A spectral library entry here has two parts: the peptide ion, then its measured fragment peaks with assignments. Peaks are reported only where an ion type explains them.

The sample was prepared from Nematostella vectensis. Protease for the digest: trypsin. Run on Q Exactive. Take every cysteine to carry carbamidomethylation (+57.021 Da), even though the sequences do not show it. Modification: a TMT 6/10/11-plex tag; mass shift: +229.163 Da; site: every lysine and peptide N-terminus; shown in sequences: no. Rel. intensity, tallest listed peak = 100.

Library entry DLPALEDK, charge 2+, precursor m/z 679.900
102.055	2	E immonium
141.102	2	PA-CO internal
169.097	5	PA internal
230.169	67	intact tag
282.180	5	LPA internal
345.196	100	b1
376.274	62	y1
430.285	32	a2
451.262	3	y6^2+
458.279	59	b2
491.301	19	y2
526.246	5	PALED internal
555.333	4	b3
598.373	4	a4
620.343	15	y3
626.368	18	b4
670.892	7	p-H2O^2+
711.458	4	a5
733.426	12	y4
739.451	11	b5
804.463	11	y5
868.492	10	b6
883.502	3	y6-H2O
901.515	65	y6
983.521	22	b7
1014.600	19	y7
Assignment confidence: 0.99

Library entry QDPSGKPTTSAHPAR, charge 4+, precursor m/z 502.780
110.071	100	H immonium
112.087	2	R-NH3 immonium
141.102	3	PA-CO internal
157.096	3	PS-CO internal
169.096	5	PA internal
171.112	10	PT-CO internal
175.118	37	y1
181.097	5	PT-H2O internal
181.108	3	AH-CO internal
185.091	3	PS internal
199.107	5	PT internal
209.103	4	AH internal
229.128	3	y2-NH3
230.169	41	intact tag
235.118	2	HP internal
246.155	5	y2
325.197	4	y3-H2O
326.181	11	y3-NH3
330.233	4	a1
343.207	85	y3
358.227	13	b1
415.285	7	GK internal
473.254	81	b2
480.266	14	y4
551.303	10	y5
599.369	17	PSGK internal
638.334	13	y6
639.328	6	b4-H2O
657.337	3	b4
719.899	6	y12^2+
739.380	11	y7
840.428	7	y8
937.481	15	y9
1043.621	17	a6
1053.606	10	b6-H2O
1071.616	69	b6
1251.707	2	b8-H2O
1269.716	5	b8
1351.759	6	y11
1370.765	6	b9
1429.801	6	a10
1438.784	18	y12
1457.795	18	b10
1500.835	12	a11
1510.819	4	b11-H2O
1528.830	12	b11
1535.843	6	y13
Assignment confidence: 0.99

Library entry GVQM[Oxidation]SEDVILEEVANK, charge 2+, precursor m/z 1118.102
230.169	100	intact tag
259.196	11	a1
287.189	16	b1
358.263	24	a2
376.274	44	y1
386.259	15	b2
514.318	13	b3
561.353	35	y3
660.421	15	y4
789.459	27	y5
928.451	32	b7-CH4SO
1027.517	19	b8-CH4SO
1031.584	18	y7
1086.091	32	p-CH4SO^2+
Assignment confidence: 0.99

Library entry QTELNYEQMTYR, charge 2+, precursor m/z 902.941
101.071	13	Q immonium
102.055	6	E immonium
104.053	7	M immonium
112.087	9	R-NH3 immonium
136.075	56	Y immonium
158.092	15	y1-NH3
175.118	65	y1
230.169	100	intact tag
237.122	14	TY-CO internal
258.107	5	EQ internal
265.117	11	TY internal
293.112	6	YE internal
321.154	19	y2-NH3
330.232	45	a1
338.181	14	y2
358.227	69	b1
421.171	5	YEQ internal
422.202	12	y3-NH3
431.280	7	a2
439.228	9	y3
459.275	26	b2
553.242	6	y4-NH3
560.322	15	a3
570.269	9	y4
588.317	59	b3
673.405	7	a4
698.326	38	y5
701.400	35	b4
787.447	6	a5
815.443	60	b5
827.368	11	y6
950.510	8	a6
978.506	40	b6
990.431	16	y7
1079.550	7	a7
1087.449	8	y8-NH3
1104.473	25	y8
1107.548	41	b7
1207.612	5	a8
1217.558	36	y9
1235.607	24	b8
1346.599	20	y10
1366.647	8	b9
1447.646	51	y11
1467.694	5	b10
Assignment confidence: 0.99

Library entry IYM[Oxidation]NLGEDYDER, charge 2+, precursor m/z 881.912
112.087	5	R-NH3 immonium
136.075	9	Y immonium
158.092	6	y1-NH3
175.119	41	y1
230.169	60	intact tag
304.160	100	y2
315.258	22	a1
343.253	31	b1
478.321	21	a2
506.316	13	b2
582.249	21	y4
589.353	6	b3-CH4SO
653.350	3	b3
697.275	6	y5
703.395	13	b4-CH4SO
767.391	4	b4
816.477	6	b5-CH4SO
873.500	3	b6-CH4SO
996.419	4	y8
1002.541	5	b7-CH4SO
1110.464	5	y9
1117.569	14	b8-CH4SO
1193.501	8	y10-CH4SO
1356.563	19	y11-CH4SO
1395.660	19	b10-CH4SO
Assignment confidence: 0.99